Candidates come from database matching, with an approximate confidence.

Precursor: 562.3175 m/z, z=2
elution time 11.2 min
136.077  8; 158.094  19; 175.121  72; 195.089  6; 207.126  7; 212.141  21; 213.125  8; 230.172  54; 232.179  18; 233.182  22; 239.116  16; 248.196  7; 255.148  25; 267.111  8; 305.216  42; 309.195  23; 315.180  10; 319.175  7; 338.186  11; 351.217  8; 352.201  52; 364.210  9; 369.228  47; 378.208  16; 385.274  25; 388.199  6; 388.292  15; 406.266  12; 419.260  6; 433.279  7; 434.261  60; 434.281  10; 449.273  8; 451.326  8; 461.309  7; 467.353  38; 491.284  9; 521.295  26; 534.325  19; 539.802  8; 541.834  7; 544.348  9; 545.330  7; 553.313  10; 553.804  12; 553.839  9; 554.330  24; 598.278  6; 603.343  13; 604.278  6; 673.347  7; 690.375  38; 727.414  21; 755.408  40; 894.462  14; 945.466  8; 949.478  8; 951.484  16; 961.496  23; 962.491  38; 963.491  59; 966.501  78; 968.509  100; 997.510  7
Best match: (+304.21)-ESPHPPR
Confidence: moderate, 75%
Peaks accounted for: y1-NH3 (158.09) | y1 (175.12) | y2-NH3 (255.15) | intact tag (305.22) | y3-H2O (351.22) | y3-NH3 (352.20) | y3 (369.23) | b4^2 (378.21) | a1 (406.27) | b1 (434.26) | b2 (521.30) | prec-H2O^2 (553.31) | prec-NH3^2 (553.80) | y5 (603.34) | y6-NH3 (673.35) | y6 (690.38) | a4 (727.41) | b4 (755.41)

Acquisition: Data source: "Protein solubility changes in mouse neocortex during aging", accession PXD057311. The biological source of the sample is Mus musculus. The sample: run type: fraction series; material: neocortex; fraction: basic pH fraction 30. The proteins underwent trypsin digestion. Acquisition: HCD on Orbitrap Exploris 480.